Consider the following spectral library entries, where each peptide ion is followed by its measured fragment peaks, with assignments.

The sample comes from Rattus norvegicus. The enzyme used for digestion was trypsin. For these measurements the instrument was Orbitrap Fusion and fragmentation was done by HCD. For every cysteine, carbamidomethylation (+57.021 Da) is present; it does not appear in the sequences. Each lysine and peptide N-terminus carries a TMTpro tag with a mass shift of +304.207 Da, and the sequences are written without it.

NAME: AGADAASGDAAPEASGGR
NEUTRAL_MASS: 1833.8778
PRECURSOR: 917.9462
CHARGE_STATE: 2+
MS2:
158.092 = 35 [y1-NH3]
173.498 = 23
175.119 = 110 [y1]
227.103 = 68 [internal PE]
230.170 = 144
232.140 = 24 [y2]
232.177 = 35
233.180 = 63
272.135 = 34 [y3-NH3]
289.162 = 55 [y3]
298.140 = 97 [internal APE]
305.215 = 125 [intact tag]
345.691 = 27
348.257 = 152 [a1]
359.167 = 46 [y4-NH3]
376.194 = 85 [y4]
376.252 = 344 [b1]
381.209 = 37
385.172 = 39 [internal PEAS]
402.162 = 24
430.205 = 41 [y5-NH3]
433.273 = 118 [b2]
447.231 = 347 [y5]
476.315 = 57 [a3]
504.310 = 97 [b3]
516.242 = 34
613.294 = 69
619.337 = 455 [b4]
638.290 = 25
656.300 = 138 [y7-NH3]
673.327 = 281 [y7]
690.375 = 175 [b5]
727.337 = 23 [y8-NH3]
744.364 = 100 [y8]
761.412 = 153 [b6]
815.401 = 999 [y9]
821.517 = 42
848.444 = 40 [b7]
908.941 = 79 [parent-H2O²⁺]
913.402 = 27 [y10-NH3]
930.428 = 47 [y10]
987.449 = 78 [y11]
1020.492 = 214 [b9]
1074.482 = 121 [y12]
1091.530 = 99 [b10]
1145.519 = 85 [y13]
1162.566 = 121 [b11]
1198.547 = 23 [y14-H2O]
1216.556 = 503 [y14]
1331.583 = 80 [y15]
1402.620 = 26 [y16]
1459.642 = 142 [y17]
1530.677 = 44
1605.721 = 46
1656.730 = 31
1657.730 = 43
1660.745 = 29
1661.752 = 38
1662.746 = 45
1673.750 = 113
1674.750 = 222
1677.761 = 132
1678.764 = 177
1679.767 = 257
Estimated confidence: confident, 99%

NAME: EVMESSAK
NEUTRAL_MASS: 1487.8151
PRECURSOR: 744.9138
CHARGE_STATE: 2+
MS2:
156.077 = 247
173.149 = 73
173.500 = 193
175.119 = 63
179.170 = 75
227.114 = 62
230.170 = 601
232.177 = 165
233.180 = 311
248.194 = 69
276.216 = 58
305.214 = 463 [intact tag]
336.119 = 69
348.257 = 111
361.722 = 87
376.252 = 158
376.288 = 69
388.288 = 152
406.262 = 189 [a1]
418.298 = 110
434.257 = 999 [b1]
451.320 = 841 [y1]
505.331 = 123 [a2]
521.289 = 127
522.357 = 222 [y2]
533.325 = 539 [b2]
534.357 = 144
580.363 = 70
609.389 = 251 [y3]
636.372 = 77 [a3]
647.441 = 80
663.363 = 74
664.366 = 336 [b3]
673.978 = 60
696.421 = 408 [y4]
712.915 = 644
722.437 = 96
762.431 = 81
765.414 = 67 [a4]
778.391 = 196
793.408 = 388 [b4]
825.464 = 157 [y5]
863.480 = 83
880.440 = 233 [b5]
891.475 = 110
949.461 = 124 [b6-H2O]
956.504 = 226 [y6]
967.472 = 185 [b6]
1020.499 = 99 [b7-H2O]
1038.509 = 125 [b7]
1055.572 = 166 [y7]
1149.544 = 62
1184.616 = 116
1259.660 = 79
1263.690 = 70
1264.686 = 139
1267.698 = 150
1269.706 = 174
1311.672 = 61
1316.691 = 68
1327.685 = 190
1328.686 = 512
1331.696 = 363
1333.704 = 498
Estimated confidence: confident, 99%